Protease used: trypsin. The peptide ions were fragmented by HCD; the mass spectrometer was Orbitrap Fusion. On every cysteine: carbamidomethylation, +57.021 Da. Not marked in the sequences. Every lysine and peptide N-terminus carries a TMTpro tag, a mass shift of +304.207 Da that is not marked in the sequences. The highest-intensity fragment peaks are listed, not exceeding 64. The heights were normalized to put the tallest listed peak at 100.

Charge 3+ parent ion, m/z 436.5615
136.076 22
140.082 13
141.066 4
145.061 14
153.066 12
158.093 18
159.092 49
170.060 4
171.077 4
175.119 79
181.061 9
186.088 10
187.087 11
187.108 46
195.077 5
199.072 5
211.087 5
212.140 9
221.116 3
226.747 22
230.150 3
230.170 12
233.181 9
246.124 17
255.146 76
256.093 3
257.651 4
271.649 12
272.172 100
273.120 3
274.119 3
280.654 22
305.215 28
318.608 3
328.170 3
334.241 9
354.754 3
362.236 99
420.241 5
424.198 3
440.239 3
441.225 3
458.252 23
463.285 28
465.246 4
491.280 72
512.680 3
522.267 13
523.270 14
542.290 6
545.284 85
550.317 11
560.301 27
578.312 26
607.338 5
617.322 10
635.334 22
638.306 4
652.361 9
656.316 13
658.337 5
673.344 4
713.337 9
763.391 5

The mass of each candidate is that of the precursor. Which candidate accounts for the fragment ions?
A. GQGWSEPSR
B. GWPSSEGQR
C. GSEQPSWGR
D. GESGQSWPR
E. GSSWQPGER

Answer D: GESGQSWPR. Number of matched b and y ions: 2 for A, 2 for B, 3 for C, 10 for D and 2 for E.

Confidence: 99%
Peaks accounted for: 175.12 = y1 +R; 272.17 = y2 +P; 458.25 = y3 +W; 545.28 = y4 +S; 673.34 = y5 +Q; 362.24 = b1 +G; 491.28 = b2 +E; 578.31 = b3 +S; 635.33 = b4 +G; 763.39 = b5 +Q; 158.09 = y1-NH3; 255.15 = y2-NH3; 440.24 = y3-H2O; 441.23 = y3-NH3; 221.12 = y3-NH3^2; 656.32 = y5-NH3; 328.17 = y5-H2O^2; 713.34 = y6-NH3; 560.30 = b3-H2O; 617.32 = b4-H2O; 334.24 = a1; 463.29 = a2; 550.32 = a3; 607.34 = a4; 145.06 = internal-SG; 186.09 = internal-GQ; 246.12 = internal-SW-CO; 273.12 = internal-SGQ; 274.12 = internal-SW; 159.09 = immonium W; 305.22 = whole tag